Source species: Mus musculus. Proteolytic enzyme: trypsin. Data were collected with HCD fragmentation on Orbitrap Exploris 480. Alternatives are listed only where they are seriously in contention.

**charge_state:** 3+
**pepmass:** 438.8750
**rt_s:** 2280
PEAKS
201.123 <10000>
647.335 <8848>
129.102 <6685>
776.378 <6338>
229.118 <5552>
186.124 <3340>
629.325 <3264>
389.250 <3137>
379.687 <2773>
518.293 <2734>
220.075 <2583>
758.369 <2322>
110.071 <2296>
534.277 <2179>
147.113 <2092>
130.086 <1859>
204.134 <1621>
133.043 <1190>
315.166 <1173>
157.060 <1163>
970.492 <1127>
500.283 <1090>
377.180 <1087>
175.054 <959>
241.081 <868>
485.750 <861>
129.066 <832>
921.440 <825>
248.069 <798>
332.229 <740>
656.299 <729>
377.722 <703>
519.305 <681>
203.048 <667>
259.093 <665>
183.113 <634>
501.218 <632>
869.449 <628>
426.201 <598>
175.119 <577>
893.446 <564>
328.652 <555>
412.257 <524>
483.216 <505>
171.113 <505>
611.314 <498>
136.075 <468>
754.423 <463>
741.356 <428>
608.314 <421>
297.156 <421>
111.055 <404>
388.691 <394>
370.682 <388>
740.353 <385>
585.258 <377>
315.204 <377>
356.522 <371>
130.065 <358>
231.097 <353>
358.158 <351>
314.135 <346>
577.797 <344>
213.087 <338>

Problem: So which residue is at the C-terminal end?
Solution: It is lysine (K).

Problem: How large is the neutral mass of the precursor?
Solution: 1313.603 Da, the result of (m/z minus 1.00728) times 3.

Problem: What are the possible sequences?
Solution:
1. C(cam)SPTDDRAPPAK, probability 0.99

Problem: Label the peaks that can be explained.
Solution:
* 201.123 = y2-NH3+
* 129.102 = y1-H2O+
* 220.075 = a2+
* 534.277 = y10++
* 147.113 = y1+
* 130.086 = y1-NH3+
* 133.043 = a1+
* 970.492 = y9+
* 485.750 = y9++
* 248.069 = b2+
* 656.299 = int PTDDRA
* 869.449 = y8+
* 412.257 = y4+
* 754.423 = y7+
* 315.204 = y3+
* 356.522 = y10+++
* 314.135 = int PTD
* 577.797 = y11++